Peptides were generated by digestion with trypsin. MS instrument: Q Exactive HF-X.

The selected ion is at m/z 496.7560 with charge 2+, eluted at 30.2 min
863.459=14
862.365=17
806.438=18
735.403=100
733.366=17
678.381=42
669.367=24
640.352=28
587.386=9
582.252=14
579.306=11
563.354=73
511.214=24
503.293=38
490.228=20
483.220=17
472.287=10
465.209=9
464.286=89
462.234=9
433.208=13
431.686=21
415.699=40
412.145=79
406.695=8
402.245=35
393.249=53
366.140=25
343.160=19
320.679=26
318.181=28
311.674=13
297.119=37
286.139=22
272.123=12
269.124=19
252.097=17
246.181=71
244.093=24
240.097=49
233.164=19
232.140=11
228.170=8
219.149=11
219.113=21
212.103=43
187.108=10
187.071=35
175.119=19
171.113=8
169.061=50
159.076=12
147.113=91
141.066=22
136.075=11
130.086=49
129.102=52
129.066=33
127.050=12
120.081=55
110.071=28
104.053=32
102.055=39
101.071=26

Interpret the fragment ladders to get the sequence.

Precursor m/z 496.7560, charge 2+, neutral mass 991.497 Da.

y ladder as read from the C-terminus, with water plus a proton (19.018) as the base:
y1 147.113: +128.095 = K
y2 246.181: +99.068 = V
y3 393.249: +147.068 = F
y4 464.286: +71.037 = A
y5 563.354: +99.068 = V
y6 678.381: +115.027 = D
y7 735.403: +57.022 = G
y8 806.438: +71.035 = A
y9 863.459: +57.021 = G
The whole peptide (MH+) lies 129.05 above the last y ion, matching E

Answer: the peptide is EGAGDVAFVK, with calculated mass 991.497 Da.

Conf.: very high
Annotated peaks: int. GA-CO at 101.071, a1 at 102.055, imm(F) at 120.081, int. GA at 129.066, y1-H2O at 129.102, y1-NH3 at 130.086, y1 at 147.113, a2 at 159.076, b2-H2O at 169.061, int. VA at 171.113, b2 at 187.071, int. AF at 219.113, y2-H2O at 228.170, b3-H2O at 240.097, int. AGD at 244.093, y2 at 246.181, int. GDV at 272.123, int. DVA at 286.139, b4-H2O at 297.119, int. VAF at 318.181, int. AGDV at 343.160, y3 at 393.249, b5-H2O at 412.145, int. DVAF at 433.208, y4 at 464.286, b6-H2O at 511.214, y5 at 563.354, b7-H2O at 582.252, y6 at 678.381, y7 at 735.403, y8 at 806.438, y9 at 863.459